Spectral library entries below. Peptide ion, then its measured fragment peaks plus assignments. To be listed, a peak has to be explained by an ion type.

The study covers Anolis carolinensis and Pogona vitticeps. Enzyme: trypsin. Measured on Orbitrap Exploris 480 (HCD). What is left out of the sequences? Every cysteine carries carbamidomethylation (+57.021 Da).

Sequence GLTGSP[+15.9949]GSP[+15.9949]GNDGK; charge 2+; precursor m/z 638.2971
143.118[28] (a2)
145.061[2] (internal GS)
159.077[6] (internal TG)
171.077[2] (internal P[+15.9949]G)
171.113[18] (b2)
201.088[3] (internal SP[+15.9949])
204.135[7] (y2)
215.141[3] (internal LT)
228.100[2] (internal TGS-H2O)
240.098[4] (internal GSP[+15.9949]-H2O)
246.109[7] (internal TGS)
254.151[3] (b3-H2O)
258.110[4] (internal GSP[+15.9949])
272.161[10] (b3)
285.120[6] (internal P[+15.9949]GN)
311.174[6] (b4-H2O)
319.162[4] (y3)
329.182[2] (b4)
388.221[12] (a5)
398.207[13] (b5-H2O)
400.148[7] (internal P[+15.9949]GND)
416.218[7] (b5)
421.689[2] (y9-H2O^2)
430.693[39] (y9^2)
433.205[2] (y4)
465.206[9] (y10-H2O^2)
474.210[6] (y10^2)
490.229[2] (y5)
493.715[3] (y11-H2O^2)
542.224[2] (internal P[+15.9949]GSP[+15.9949]GN)
544.235[5] (y12-H2O^2)
585.267[6] (y6-H2O)
603.275[49] (y6)
629.295[3] (precursor-H2O^2)
655.305[3] (b8-H2O)
690.304[12] (y7)
729.315[2] (y8-H2O)
747.329[11] (y8)
842.366[8] (y9-H2O)
860.378[100] (y9)
947.413[10] (y10)
986.417[3] (y11-H2O)
1004.429[20] (y11)
1087.462[2] (y12-H2O)
1105.479[9] (y12)
Certainty: very likely

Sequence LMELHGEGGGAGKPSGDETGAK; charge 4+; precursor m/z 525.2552
110.072[15] (Imm-H)
129.103[100] (y1-H2O)
130.087[9] (y1-NH3)
147.114[11] (y1)
186.124[31] (internal GK)
217.138[43] (a2)
245.133[7] (b2)
261.092[8] (internal ME)
275.173[6] (y3)
376.219[7] (y4)
431.202[37] (y9^2)
537.917[19] (y18^3)
538.251[25] (y18^3 13C)
575.611[5] (y19^3)
618.629[13] (y20^3)
644.807[7] (y15^2)
662.310[16] (y21^3)
663.330[6] (b6-H2O)
677.310[10] (y7)
737.844[25] (y17^2)
764.346[21] (y8)
806.367[7] (y18^2)
806.874[8] (y18^2 13C)
843.382[6] (y9-H2O)
861.396[95] (y9)
Certainty: very likely

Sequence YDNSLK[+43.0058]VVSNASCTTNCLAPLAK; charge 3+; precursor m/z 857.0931
129.103[15] (y1-H2O)
130.086[7] (y1-NH3)
133.044[8] (Imm-C(cam))
136.076[31] (Imm-Y)
147.113[11] (y1)
183.150[7] (internal PL-CO)
202.083[14] (internal NS)
211.145[6] (internal PL)
218.151[22] (y2)
273.121[9] (internal SNA)
279.099[10] (b2)
282.182[11] (internal LAP)
331.236[9] (y3)
353.221[7] (internal APLA)
393.141[10] (b3)
428.289[100] (y4)
499.326[30] (y5)
565.267[7] (a5)
593.257[7] (b5)
612.415[15] (y6)
617.812[5] (b11^2)
747.339[12] (b6-NH3)
764.364[8] (b6)
772.442[15] (y7)
846.407[14] (b7-NH3)
863.426[10] (b7)
886.487[29] (y8)
945.473[8] (b8-NH3)
987.532[24] (y9)
1088.576[24] (y10)
1335.649[15] (y12)
1607.781[5] (y15)
Certainty: very likely